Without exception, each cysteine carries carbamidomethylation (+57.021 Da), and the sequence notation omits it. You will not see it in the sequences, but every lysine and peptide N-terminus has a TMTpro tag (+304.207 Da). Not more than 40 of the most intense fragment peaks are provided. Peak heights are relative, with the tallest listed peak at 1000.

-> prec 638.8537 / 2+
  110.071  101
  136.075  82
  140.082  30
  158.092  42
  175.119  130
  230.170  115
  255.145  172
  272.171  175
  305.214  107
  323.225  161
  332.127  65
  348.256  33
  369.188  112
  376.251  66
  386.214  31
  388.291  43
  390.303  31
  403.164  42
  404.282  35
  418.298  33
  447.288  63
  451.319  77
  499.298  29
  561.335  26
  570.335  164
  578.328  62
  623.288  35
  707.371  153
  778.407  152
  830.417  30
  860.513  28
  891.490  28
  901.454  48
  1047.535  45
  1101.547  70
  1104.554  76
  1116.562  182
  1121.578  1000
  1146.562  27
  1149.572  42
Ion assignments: 175.119 = y1 | 272.171 = y2 | 386.214 = y3 | 499.298 = y4 | 570.335 = y5 | 830.417 = y7 | 901.454 = y8 | 376.251 = b1 | 447.288 = b2 | 578.328 = b3 | 707.371 = b4 | 778.407 = b5 | 891.490 = b6 | 158.092 = y1-NH3 | 255.145 = y2-NH3 | 369.188 = y3-NH3 | 348.256 = a1 | 332.127 = int AME | 403.164 = int AMEA | 305.214 = intact tag
Top candidate: AAMEAINPR (confidence 99%)
Mods: only the fixed ones | Chemical formula: C48[13C]7H94N14[15N]2O16S | Calculated monoisotopic mass: 1275.6930 Da | Mass error: -0.1 ppm | Intensity explained: 43% | Bonds covered: 8 of 8 | Taxon: Mus musculus | Observed mass: 1275.693 Da | Stretches of unproven order: none

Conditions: The analysed material came from Mus musculus. Recorded for this sample: material: chondrocytes; extract: total protein (unenriched); fraction: 02. Digested with trypsin. The mass spectrometer was Orbitrap Fusion Lumos.